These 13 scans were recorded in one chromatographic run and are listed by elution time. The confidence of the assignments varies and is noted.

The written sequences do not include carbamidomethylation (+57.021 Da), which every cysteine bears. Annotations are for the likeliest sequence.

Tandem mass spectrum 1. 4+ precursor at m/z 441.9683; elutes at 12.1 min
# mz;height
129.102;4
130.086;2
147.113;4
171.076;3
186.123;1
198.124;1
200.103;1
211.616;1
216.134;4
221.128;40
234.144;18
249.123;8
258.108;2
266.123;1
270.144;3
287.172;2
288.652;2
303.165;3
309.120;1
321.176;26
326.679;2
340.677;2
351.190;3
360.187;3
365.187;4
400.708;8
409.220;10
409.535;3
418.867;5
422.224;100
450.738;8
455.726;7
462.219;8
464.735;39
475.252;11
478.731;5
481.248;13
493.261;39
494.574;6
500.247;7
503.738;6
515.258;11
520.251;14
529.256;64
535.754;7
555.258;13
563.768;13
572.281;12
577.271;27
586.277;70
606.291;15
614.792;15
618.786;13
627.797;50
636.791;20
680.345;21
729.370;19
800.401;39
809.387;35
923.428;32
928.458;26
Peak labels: none
Best hit: unknown

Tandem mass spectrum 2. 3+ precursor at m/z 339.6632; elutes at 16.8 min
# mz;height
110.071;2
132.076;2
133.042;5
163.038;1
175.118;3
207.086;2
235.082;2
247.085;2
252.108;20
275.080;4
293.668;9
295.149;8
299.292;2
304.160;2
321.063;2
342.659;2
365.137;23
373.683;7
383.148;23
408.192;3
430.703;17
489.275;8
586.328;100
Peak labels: none
Best hit: no reliable match

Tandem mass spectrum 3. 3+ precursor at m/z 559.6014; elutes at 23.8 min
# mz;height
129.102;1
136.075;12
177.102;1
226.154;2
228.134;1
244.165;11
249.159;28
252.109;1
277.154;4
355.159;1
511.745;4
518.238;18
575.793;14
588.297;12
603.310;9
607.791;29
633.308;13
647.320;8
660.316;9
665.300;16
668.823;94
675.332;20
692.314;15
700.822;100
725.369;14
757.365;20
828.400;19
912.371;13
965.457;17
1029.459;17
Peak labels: none
Best hit: unknown

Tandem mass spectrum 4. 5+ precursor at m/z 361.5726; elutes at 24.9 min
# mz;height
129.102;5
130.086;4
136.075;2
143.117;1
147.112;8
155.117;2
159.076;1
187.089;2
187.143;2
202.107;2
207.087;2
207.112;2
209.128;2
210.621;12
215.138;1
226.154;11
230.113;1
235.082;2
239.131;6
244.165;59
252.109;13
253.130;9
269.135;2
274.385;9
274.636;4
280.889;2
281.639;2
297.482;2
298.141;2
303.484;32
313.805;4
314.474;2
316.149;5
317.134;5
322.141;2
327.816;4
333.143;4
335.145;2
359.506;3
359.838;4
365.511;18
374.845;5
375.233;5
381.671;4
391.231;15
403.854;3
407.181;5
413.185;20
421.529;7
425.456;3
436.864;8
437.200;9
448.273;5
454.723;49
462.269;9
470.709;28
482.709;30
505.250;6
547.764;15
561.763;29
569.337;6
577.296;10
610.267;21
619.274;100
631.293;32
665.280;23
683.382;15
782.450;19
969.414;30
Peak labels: none
Best hit: no confident match

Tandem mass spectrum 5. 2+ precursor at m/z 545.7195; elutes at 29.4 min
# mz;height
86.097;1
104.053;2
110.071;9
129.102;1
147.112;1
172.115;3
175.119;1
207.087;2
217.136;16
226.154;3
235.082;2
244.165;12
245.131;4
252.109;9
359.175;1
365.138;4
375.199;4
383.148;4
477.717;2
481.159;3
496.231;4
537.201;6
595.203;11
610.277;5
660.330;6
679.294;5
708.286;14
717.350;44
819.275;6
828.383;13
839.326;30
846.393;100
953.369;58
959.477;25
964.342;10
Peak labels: none
Best hit: no peptide assigned

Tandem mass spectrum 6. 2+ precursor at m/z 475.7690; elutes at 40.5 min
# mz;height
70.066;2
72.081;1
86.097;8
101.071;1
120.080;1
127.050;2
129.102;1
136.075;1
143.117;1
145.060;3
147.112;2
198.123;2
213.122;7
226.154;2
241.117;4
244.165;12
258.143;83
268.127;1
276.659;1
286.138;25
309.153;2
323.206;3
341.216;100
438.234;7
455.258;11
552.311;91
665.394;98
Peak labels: none
Best hit: not identified

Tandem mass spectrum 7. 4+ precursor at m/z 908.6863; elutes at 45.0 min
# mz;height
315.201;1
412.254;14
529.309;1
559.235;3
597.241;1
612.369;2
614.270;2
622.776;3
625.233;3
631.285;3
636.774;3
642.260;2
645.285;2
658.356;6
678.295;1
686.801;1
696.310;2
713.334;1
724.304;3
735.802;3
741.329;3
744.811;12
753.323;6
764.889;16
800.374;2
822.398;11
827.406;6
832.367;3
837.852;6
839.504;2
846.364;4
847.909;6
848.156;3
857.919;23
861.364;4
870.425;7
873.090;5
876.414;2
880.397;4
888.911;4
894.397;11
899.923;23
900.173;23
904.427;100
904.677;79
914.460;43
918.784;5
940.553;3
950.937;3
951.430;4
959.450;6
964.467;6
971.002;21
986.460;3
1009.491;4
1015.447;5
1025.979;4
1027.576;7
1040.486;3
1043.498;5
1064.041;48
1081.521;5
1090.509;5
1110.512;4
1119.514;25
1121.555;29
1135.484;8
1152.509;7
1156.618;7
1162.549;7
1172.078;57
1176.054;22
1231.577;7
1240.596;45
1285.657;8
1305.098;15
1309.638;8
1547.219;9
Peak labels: 529.31 is y(5), 614.27 is a(5), 625.23 is b(5)-NH3, 636.77 is b(10)-NH3 2+, 642.26 is b(5), 645.29 is b(10) 2+, 658.36 is y(6), 686.80 is b(11)-H2O 2+, 713.33 is a(6), 724.30 is b(6)-NH3, 741.33 is b(6), 744.81 is b(12)-NH3 2+, 753.32 is b(12) 2+, 764.89 is y(14) 2+, 822.40 is y(15) 2+, 827.41 is y(22) 3+, 837.85 is b(13)-NH3 2+, 846.36 is b(13) 2+, 847.91 is y(29) 4+, 848.16 is y(29) 4+ isotope, 857.92 is y(16) 2+, 861.36 is b(7)-NH3, 870.43 is y(8), 873.09 is y(23) 3+, 894.40 is b(14)-NH3 2+, 904.43 is prec-NH3 4+, 904.68 is prec-NH3 4+ isotope, 914.46 is y(17) 2+, 918.78 is y(24) 3+, 950.94 is b(15)-NH3 2+, 959.45 is b(15) 2+, 964.47 is y(25) 3+, 971.00 is y(18) 2+, 986.46 is b(16)-NH3 2+, 1009.49 is y(9)-NH3, 1015.45 is b(8), 1064.04 is y(19) 2+, 1121.56 is y(20) 2+, 1135.48 is b(9)-NH3, 1152.51 is b(9), 1172.08 is y(21) 2+, 1240.60 is y(22) 2+
Best hit: QDFNHVHHHHTDWIIADSTSNIRPDELSGPR
Chance of being right: 99%
Next best: none
Precursor mass error: +1.7 ppm

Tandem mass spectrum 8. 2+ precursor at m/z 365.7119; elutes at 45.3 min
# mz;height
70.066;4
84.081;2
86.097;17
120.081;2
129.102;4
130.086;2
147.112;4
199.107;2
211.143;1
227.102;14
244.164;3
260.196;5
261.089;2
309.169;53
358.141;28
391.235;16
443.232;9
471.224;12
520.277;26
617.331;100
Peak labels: none
Best hit: unidentified

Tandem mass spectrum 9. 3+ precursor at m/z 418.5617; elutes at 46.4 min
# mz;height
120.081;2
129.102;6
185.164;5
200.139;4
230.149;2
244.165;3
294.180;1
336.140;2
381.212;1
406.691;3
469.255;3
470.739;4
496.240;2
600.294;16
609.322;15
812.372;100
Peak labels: 129.10 is b(2) 2+, 406.69 is b(7) 2+, 470.74 is y(8) 2+, 496.24 is b(9)-NH3 2+, 812.37 is b(7)
Best hit: KKGMHDDVPVK
Chance of being right: 25%
Next best: none

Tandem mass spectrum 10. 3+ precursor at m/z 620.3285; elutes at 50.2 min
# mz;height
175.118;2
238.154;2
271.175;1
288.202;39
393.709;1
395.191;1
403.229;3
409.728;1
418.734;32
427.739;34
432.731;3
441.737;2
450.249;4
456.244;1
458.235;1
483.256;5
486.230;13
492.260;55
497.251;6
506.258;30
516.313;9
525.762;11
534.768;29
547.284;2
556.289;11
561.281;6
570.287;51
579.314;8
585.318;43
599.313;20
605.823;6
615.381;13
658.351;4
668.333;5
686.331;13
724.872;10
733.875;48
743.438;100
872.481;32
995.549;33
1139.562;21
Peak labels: none
Best hit: no peptide assigned

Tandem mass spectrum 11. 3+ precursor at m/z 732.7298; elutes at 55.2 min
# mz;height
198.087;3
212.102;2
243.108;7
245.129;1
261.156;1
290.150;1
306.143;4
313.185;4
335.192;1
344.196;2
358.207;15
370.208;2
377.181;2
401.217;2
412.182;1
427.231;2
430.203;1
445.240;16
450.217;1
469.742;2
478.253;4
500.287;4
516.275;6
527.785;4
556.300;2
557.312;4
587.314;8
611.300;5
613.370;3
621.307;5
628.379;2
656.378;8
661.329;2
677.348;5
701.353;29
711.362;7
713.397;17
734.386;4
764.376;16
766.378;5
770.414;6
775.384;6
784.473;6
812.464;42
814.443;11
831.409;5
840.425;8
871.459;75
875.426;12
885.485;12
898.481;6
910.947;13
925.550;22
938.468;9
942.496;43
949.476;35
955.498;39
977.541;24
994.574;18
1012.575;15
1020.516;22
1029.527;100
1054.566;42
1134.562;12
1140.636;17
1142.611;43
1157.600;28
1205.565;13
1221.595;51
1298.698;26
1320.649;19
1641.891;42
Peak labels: none
Best hit: unidentified

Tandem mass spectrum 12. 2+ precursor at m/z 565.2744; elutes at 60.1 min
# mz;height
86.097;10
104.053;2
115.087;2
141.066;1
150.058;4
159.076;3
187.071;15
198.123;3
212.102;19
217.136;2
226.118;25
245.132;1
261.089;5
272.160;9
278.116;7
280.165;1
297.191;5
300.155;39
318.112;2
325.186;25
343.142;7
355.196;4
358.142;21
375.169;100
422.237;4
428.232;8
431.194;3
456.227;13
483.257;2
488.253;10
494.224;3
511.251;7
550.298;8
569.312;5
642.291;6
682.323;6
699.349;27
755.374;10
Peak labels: none
Best hit: no confident match

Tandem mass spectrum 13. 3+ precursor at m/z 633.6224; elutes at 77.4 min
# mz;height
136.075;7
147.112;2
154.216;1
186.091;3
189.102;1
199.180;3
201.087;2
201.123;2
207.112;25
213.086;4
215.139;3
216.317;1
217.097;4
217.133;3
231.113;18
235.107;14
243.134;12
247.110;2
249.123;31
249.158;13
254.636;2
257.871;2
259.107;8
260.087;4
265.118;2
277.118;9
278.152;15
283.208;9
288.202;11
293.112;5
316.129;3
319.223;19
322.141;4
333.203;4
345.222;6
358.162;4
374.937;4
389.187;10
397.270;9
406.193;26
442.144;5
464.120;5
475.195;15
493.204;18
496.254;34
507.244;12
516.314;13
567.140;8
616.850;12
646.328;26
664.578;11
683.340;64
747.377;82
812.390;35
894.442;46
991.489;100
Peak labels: none
Best hit: no confident match

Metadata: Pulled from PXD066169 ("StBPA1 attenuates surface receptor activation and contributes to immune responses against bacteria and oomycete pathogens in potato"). The biological material was derived from Solanum tuberosum. The study examines how the potato immune regulator StBPA1 controls pattern-recognition receptor signalling and resistance to bacterial wilt and late blight. This run is an in vitro kinase assay in which recombinant GST-StBPA was incubated with the MBP-StBAK1 kinase domain, and phosphorylation sites on StBPA were mapped by LC-MS/MS. Protein cleavage by trypsin. Acquisition instrument: Q Exactive.